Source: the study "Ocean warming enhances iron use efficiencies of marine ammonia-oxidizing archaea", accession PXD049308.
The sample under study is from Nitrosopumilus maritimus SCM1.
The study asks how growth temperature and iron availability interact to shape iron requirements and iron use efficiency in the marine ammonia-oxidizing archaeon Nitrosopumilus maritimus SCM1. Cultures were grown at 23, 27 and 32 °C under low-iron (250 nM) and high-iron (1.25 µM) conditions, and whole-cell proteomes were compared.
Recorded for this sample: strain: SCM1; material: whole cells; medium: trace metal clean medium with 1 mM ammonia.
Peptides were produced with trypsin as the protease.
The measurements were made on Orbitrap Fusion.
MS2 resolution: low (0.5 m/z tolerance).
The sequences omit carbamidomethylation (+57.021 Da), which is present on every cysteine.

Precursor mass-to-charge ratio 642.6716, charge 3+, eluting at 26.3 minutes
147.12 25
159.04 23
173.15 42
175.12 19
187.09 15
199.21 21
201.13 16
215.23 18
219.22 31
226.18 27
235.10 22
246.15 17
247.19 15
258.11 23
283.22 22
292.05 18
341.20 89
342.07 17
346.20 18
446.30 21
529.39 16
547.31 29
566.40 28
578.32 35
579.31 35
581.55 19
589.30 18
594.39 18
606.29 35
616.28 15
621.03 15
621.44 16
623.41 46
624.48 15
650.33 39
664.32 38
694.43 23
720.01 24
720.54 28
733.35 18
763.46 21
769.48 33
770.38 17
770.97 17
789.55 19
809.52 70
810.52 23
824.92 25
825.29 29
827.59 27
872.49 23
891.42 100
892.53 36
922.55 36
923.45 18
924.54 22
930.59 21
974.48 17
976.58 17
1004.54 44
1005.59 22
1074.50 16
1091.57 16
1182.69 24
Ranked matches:
1. KFDGVSQEIIDAGPKPPQ [near certain, 99%]
Modifications: none
Formula: C86H136N22O28
Source protein: Phosphoenolpyruvate carboxykinase (ATP) (pckA, A9A589)
Location: 482-499
Species: Nitrosopumilus maritimus
Measured neutral mass: 1924.993 Da
Fragment ions: b8 at 891.42; y3 at 341.20; y8 at 809.52; y6 at 623.41; b9 at 1004.54; b8 iso1 at 892.53; y9 at 922.55; b5 at 547.31; y5 at 566.40; b14-H2O++ at 720.54; y2-H2O at 226.18; y1 at 147.12; y7 at 694.43; b2-H2O at 258.11; y8 iso1 at 810.52; b9 iso1 at 1005.59; b8++ at 446.30; y9 iso1 at 923.45; b5-H2O or b15+++ at 529.39; y6 iso1 at 624.48